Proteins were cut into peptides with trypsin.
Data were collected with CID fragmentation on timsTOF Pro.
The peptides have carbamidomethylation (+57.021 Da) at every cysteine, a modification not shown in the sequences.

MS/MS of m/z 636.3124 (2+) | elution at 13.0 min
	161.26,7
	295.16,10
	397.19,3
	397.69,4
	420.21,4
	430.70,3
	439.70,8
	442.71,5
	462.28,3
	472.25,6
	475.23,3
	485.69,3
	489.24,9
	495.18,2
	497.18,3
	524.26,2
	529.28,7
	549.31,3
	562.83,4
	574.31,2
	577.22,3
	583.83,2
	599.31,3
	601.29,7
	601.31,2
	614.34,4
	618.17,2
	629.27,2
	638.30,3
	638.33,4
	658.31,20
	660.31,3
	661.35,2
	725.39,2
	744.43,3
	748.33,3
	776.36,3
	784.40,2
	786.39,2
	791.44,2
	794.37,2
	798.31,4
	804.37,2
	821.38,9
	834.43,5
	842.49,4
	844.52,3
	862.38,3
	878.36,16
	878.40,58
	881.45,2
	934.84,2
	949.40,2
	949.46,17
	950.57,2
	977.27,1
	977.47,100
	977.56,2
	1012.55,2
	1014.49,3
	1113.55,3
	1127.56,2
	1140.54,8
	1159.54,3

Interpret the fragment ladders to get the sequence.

Precursor record: m/z 636.3124 | charge 2+ | neutral mass 1270.610 Da.

b ladder, starting at 1.007 for a proton, read from the N-terminus:
b? 472.25: +471.24 = a stretch of undetermined residues
b? 601.29: +129.04 = E
b? 658.31: +57.02 = G
b? 821.38: +163.07 = Y
b? 878.40: +57.02 = G
b? 977.47: +99.07 = V
b? 1140.54: +163.07 = Y
End of the b ladder to MH+ - H2O: 113.07 = L/I

These steps get as far as (471.24 Da)EGYGVYL, leaving the gaps open. L = Leu or Ile.

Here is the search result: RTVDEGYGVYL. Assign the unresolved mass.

471.24 Da is RTVD, whose residues add up to 471.244.
The peptide's calculated mass is 1270.619 Da.

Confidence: 0.99
Assignments:
295.16  y2
430.70  b8-H2O^2
439.70  b8^2
472.25  b4
489.24  b9^2
601.29  b5
658.31  b6
821.38  b7
878.40  b8
977.47  b9
1140.54  b10